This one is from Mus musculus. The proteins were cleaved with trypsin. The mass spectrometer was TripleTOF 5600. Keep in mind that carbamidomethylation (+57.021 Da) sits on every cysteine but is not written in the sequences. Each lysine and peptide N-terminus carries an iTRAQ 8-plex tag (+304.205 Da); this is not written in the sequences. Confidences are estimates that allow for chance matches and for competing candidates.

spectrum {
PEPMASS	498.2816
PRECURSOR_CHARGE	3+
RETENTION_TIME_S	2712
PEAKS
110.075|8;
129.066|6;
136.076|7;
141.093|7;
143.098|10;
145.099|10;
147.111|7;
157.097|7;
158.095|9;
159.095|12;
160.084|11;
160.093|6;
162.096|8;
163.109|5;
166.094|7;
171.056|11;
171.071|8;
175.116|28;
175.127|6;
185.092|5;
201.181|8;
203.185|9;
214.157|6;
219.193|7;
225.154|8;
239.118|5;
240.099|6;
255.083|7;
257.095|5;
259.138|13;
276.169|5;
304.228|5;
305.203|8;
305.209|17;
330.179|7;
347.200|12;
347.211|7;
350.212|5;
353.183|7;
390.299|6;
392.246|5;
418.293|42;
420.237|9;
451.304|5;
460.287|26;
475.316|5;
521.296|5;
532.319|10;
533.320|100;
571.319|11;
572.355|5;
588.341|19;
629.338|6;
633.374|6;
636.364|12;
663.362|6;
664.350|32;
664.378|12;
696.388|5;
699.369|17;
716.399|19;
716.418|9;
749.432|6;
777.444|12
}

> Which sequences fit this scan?
LDMLQQIATR
Certainty: 99%

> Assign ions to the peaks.
| m/z | ion |
|---|---|
| 158.10 | y1-17 |
| 175.12 | y1 |
| 259.14 | y2-17 |
| 276.17 | y2 |
| 305.21 | whole tag |
| 330.18 | y3-17 |
| 347.20 | y3 |
| 390.30 | a1 |
| 418.29 | b1 |
| 460.29 | y4 |
| 533.32 | b2 |
| 571.32 | y5-17 |
| 588.34 | y5 |
| 636.36 | a3 |
| 664.35 | b3 |
| 699.37 | y6-17 |
| 716.40 | y6 |
| 777.44 | b4 |

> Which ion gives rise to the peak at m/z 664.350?
m/z 664.350 = b3; the first 3 residues (LDM), charge 1+.

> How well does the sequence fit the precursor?
The computed m/z is 498.2868; the error is therefore -10.5 ppm.

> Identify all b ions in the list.
b1, b2, b3 and b4.

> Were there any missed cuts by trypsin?
None were missed.